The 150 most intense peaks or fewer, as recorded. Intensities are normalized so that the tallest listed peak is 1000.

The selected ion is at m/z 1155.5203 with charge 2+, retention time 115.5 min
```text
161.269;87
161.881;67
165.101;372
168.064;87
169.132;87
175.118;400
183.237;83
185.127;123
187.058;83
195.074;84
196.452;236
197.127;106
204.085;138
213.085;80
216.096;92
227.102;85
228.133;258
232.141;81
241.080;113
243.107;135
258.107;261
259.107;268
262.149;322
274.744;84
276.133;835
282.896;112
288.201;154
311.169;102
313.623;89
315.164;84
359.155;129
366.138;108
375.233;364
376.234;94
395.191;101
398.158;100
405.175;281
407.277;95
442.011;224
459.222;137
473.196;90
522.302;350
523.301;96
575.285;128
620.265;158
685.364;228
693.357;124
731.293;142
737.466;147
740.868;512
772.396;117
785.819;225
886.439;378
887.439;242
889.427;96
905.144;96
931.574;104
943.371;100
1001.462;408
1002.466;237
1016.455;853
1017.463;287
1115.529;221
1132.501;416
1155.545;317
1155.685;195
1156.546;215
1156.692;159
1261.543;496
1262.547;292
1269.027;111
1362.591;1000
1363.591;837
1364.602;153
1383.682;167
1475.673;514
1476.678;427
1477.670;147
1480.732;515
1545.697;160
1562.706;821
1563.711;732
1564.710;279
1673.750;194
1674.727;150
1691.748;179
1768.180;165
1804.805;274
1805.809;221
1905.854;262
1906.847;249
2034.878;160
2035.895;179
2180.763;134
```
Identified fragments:
m/z 175.118: y1 +R
m/z 262.149: y2 +S
m/z 375.233: y3 +L
m/z 522.302: y4 +F
m/z 685.364: y5 +Y
m/z 772.396: y6 +S
m/z 886.439: y7 +N
m/z 1001.462: y8 +D
m/z 1132.501: y9 +M
m/z 1261.543: y10 +E
m/z 1362.591: y11 +T
m/z 1475.673: y12 +L
m/z 1562.706: y13 +S
m/z 1804.805: y15 +NQ
m/z 1905.854: y16 +T
m/z 2034.878: y17 +E
m/z 276.133: b2 +FQ
m/z 405.175: b3 +E
m/z 620.265: b5 +TN
m/z 1673.750: y14-NH3
m/z 259.107: b2-NH3
m/z 731.293: b6-NH3
m/z 216.096: TN internal
m/z 243.107: NQ internal
m/z 258.107: QE internal
m/z 359.155: QET internal
m/z 473.196: QETN internal
m/z 376.234: y3 M+1
m/z 523.301: y4 M+1
m/z 887.439: y7 M+1
m/z 1002.466: y8 M+1
m/z 1262.547: y10 M+1
m/z 1363.591: y11 M+1
m/z 1364.602: y11 M+2
m/z 1476.678: y12 M+1
m/z 1477.670: y12 M+2
m/z 1563.711: y13 M+1
m/z 1564.710: y13 M+2
m/z 1805.809: y15 M+1
m/z 1906.847: y16 M+1
m/z 2035.895: y17 M+1
Putative peptide: FQETNQSLTEMDNSYFLSR, 99%
Chemical formula: C99H148N26O36S; Calculated monoisotopic mass: 2309.0270 Da; Explained intensity: 60%; Cleavages seen: 17 of 18; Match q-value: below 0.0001

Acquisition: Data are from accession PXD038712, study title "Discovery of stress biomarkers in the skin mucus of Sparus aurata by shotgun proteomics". The sample under study is from Sparus aurata. Recorded for this sample: material: skin mucus; treatment: hypoxia. Enzyme used for proteolysis: trypsin. The mass spectrometer used for acquisition was Q Exactive.